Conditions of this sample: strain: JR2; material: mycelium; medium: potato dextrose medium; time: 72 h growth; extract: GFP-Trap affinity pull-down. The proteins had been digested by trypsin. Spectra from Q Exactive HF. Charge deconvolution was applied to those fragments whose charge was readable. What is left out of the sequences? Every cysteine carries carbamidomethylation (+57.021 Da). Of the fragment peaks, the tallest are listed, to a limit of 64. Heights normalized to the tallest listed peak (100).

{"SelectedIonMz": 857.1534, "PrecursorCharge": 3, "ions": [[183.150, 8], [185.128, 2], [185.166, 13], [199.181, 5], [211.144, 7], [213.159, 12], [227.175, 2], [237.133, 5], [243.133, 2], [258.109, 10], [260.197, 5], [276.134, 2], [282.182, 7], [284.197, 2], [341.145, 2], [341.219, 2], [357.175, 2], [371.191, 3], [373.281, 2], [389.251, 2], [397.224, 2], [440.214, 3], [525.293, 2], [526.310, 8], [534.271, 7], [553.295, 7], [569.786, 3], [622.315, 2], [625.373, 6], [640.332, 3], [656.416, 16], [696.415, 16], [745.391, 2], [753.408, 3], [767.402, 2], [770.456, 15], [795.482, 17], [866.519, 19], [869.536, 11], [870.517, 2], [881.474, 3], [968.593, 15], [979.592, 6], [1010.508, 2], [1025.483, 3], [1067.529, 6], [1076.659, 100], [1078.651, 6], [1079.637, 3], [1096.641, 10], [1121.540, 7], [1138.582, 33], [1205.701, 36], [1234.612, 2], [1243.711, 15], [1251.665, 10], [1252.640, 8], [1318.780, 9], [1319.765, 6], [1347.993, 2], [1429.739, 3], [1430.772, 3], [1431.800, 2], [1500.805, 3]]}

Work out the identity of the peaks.
mz,ion
389.251,y3+
526.310,y4+
625.373,y5+
696.415,y6+
795.482,y7+
866.519,y8+
979.592,y9+
1076.659,y10+
1205.701,y11+
1318.780,y12+
211.144,b2+
553.295,b5+
640.332,b6+
753.408,b7+
881.474,b8+
1010.508,b9+
1067.529,b10+
1138.582,b11+
1251.665,b12+
622.315,b6-H2O+
1121.540,b11-NH3+
1234.612,b12-NH3+
183.150,a2+
185.128,int. AL
199.181,int. LI-CO
227.175,int. LI
237.133,int. VH
243.133,int. IE
258.109,int. QE
282.182,int. PLA
284.197,int. LAV
341.145,int. PEN
341.219,int. AVAV
371.191,int. LQE
440.214,int. PENV

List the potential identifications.
1. LPENVSLQEGALIEPLAVAVHITR (confidence 0.98)

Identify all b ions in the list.
b2, b5, b6, b7, b8, b9, b10, b11 and b12.

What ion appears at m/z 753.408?
Ion b7+ is the peak at m/z 753.408: the first 7 residues (LPENVSL), charge 1+.

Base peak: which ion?
The identity of the m/z 1076.659 peak is y10+: the last 10 residues (PLAVAVHITR), charge 1+.